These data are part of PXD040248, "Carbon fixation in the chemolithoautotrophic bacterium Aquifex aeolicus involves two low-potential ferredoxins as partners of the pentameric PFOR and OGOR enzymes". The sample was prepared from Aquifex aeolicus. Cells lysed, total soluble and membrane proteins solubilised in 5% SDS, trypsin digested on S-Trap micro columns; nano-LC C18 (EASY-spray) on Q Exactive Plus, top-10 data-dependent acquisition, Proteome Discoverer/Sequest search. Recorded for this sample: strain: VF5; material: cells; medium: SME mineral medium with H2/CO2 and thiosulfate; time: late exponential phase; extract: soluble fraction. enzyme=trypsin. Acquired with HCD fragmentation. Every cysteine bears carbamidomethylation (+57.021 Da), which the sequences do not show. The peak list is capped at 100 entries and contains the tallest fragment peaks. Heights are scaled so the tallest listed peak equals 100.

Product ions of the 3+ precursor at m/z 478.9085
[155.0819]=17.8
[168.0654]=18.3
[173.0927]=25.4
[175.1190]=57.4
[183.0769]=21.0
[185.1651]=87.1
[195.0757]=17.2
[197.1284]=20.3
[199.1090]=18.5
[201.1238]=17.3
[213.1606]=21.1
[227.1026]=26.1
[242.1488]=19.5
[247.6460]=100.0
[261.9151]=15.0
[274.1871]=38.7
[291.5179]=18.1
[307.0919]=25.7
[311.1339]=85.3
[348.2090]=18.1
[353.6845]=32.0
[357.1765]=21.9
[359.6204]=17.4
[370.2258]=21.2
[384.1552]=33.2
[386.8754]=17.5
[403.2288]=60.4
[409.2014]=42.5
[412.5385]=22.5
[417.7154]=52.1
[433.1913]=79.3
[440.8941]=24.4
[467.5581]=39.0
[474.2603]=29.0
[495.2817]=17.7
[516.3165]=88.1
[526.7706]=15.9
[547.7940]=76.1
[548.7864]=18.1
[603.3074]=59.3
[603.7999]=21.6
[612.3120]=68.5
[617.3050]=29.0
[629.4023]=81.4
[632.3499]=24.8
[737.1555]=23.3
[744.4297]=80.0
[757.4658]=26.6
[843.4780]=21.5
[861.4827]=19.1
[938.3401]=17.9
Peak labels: y3(2+) (247.6460); y8(2+) (547.7940); y9(2+) (612.3120); y9-H2O(2+) (603.3074); y1 (175.1190); y6(2+) (417.7154); y6-NH3(2+) (409.2014); y5(2+) (353.6845); y7(2+) (474.2603); y10(3+) (440.8941); y9-NH3(2+) (603.7999); b2-NH3 (195.0757)
Candidate sequences:
  NPEFIQPDYRR (0.99)
Mods: none | Precursor mass error: -1.0 ppm | Explained intensity: 31% | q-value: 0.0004 | Protein match: Methionine--tRNA ligase (metG, O67298) | Position in protein: 180-190 | Species: Aquifex aeolicus | Residues whose order the peaks leave open: P7-D8, Y9-R10